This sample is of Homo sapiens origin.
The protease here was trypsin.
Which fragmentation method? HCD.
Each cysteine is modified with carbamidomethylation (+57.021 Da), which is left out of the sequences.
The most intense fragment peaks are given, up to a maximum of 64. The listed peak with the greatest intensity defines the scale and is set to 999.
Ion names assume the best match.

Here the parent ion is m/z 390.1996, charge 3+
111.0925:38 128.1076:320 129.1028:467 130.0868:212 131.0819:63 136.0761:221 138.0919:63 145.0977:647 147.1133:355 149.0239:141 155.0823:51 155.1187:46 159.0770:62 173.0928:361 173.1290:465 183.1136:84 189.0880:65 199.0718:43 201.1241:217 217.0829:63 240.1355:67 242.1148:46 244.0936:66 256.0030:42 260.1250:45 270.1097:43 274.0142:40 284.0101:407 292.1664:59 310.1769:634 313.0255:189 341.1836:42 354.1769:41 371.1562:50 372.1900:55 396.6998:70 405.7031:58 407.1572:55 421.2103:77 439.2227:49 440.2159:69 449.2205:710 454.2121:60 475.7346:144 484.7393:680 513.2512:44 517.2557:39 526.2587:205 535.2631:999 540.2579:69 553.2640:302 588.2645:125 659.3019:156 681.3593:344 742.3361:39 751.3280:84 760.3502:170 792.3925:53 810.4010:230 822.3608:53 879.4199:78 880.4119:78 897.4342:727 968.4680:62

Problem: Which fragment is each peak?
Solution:
y1 147.1133
y2 310.1769
y3 439.2227
y4 553.2640
y5 681.3593
y5 2+ 341.1836
y6 810.4010
y6 2+ 405.7031
y7 897.4342
y7 2+ 449.2205
y8 968.4680
y8 2+ 484.7393
y9 2+ 535.2631
b2 201.1241
y1-H2O 129.1028
y1-NH3 130.0868
y2-H2O 292.1664
y3-H2O 421.2103
y6-H2O 792.3925
y6-H2O 2+ 396.6998
y7-H2O 879.4199
y7-NH3 880.4119
y7-H2O 2+ 440.2159
y8-H2O 2+ 475.7346
y9-H2O 2+ 526.2587
b2-H2O 183.1136
a2 173.1290
internal-AS-CO 131.0819
internal-TA-CO 145.0977
internal-TA-H2O 155.0823
internal-AS 159.0770
internal-TA 173.0928
internal-SE-CO 189.0880
internal-SE-H2O 199.0718
internal-SE 217.0829
internal-TAS-H2O 242.1148
internal-NE 244.0936
internal-TAS 260.1250
internal-EKN-H2O 354.1769
internal-EKN 372.1900
internal-NEY 407.1572
imm Y 136.0761

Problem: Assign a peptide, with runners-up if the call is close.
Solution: VTASEKNEYK [secure]

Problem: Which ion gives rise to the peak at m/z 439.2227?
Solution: At m/z 439.2227: y3, corresponding to the last 3 residues (EYK), charge 1+.

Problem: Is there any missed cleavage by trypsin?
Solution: The enzyme failed to cut after K6, giving a count of 1.

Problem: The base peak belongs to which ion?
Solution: Peak m/z 535.2631 -> y9 2+: the last 9 residues (TASEKNEYK), charge 2+.